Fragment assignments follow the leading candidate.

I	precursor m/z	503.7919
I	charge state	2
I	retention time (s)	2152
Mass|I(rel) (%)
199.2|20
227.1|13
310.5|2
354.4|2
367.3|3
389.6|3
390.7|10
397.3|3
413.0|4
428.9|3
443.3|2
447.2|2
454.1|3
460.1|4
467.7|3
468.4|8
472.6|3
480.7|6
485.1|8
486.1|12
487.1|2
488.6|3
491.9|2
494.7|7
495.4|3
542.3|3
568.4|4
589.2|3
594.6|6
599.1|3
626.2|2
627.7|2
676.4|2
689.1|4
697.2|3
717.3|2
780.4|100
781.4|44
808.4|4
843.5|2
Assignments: a2 199.2, b2 227.1, y3 367.3, y6^2 390.7, y6 780.4, y6 iso1 781.4, b7-NH3 843.5
Ranked matches:
  LIWNLGYK [0.99]
Mods: none
Monoisotopic mass: 1005.5648 Da
Explained intensity: 61%
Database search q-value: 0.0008
Protein: acireductone dioxygenase (Fe(2+)-requiring) (Tb11.55.0024, Q386Z8)
Position in protein: 63-70
Protein's organism: Trypanosoma brucei
Observed mass: 1005.569 Da

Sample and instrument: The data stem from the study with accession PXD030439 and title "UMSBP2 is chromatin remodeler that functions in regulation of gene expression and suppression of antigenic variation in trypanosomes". Source organism: Trypanosoma brucei. Sample details: material: cell lysate; treatment: affinity pull-down with TbUMSBP2 bait; extract: high-salt eluate, SDS-PAGE gel band, tryptic digest. Cleavage enzyme: trypsin. For these measurements the instrument was LTQ Orbitrap and fragmentation was done by CID. MS2 resolution: low (0.5 m/z tolerance).